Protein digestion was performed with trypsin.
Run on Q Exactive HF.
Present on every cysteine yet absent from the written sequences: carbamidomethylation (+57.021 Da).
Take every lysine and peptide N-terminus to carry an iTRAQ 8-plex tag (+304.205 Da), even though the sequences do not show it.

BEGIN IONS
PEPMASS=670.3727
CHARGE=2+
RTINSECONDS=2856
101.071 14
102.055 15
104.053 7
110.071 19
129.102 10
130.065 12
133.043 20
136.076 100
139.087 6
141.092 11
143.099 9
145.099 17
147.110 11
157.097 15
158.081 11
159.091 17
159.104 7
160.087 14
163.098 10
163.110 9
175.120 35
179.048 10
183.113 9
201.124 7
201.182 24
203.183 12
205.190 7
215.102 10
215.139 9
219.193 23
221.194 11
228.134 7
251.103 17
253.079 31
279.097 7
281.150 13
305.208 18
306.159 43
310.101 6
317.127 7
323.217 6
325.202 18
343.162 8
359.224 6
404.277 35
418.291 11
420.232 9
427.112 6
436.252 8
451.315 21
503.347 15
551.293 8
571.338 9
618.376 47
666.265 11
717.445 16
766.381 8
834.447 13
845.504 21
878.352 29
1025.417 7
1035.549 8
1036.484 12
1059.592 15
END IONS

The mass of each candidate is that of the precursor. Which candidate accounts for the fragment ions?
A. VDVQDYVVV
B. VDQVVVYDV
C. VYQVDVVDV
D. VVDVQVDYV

D. Count the b and y ions that match: 2 for A, 2 for B, 1 for C and 7 for D.

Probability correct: 0.99
Assignments:
mz,ion
136.076,imm Y
618.376,b3
404.277,b1
845.504,b5
717.445,b4
1059.592,b7
503.347,b2
101.071,imm Q
281.150,y2
343.162,internal DVQ